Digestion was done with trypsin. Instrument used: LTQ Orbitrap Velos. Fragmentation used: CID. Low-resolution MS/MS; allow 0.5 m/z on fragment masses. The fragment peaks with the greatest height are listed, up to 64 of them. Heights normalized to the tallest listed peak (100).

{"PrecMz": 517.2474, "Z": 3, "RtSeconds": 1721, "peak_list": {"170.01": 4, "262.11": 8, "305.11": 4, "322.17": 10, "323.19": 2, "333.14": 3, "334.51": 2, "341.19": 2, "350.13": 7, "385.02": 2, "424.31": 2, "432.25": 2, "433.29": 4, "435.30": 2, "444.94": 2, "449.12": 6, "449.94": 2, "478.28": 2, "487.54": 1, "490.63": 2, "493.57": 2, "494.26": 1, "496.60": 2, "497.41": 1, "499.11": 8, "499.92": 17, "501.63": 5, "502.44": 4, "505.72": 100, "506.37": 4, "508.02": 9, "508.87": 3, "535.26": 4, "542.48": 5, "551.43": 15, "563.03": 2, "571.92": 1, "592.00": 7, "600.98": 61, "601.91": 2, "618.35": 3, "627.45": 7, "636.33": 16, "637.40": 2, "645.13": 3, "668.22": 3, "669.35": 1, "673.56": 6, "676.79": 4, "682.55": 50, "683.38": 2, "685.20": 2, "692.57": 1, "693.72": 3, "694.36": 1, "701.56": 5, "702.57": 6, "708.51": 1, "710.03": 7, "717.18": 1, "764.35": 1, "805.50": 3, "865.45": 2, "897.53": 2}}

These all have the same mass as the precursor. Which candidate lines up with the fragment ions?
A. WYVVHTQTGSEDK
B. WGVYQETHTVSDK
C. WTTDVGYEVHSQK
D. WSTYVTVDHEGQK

The answer is A. Matched b and y ions stand at 17 for A, 8 for B, 3 for C and 4 for D.

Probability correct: 0.99
Fragment matches: y(2) = 262.11; a(2) = 322.17; b(2) = 350.13; y(8) 2+ = 433.29; y(9) 2+ = 501.63; b(8) 2+ = 508.02; y(5) = 535.26; y(10) 2+ = 551.43; y(11) 2+ = 600.98; y(6) = 636.33; y(6) iso1 = 637.40; y(12) 2+ = 682.55; y(7) = 764.35; y(8) = 865.45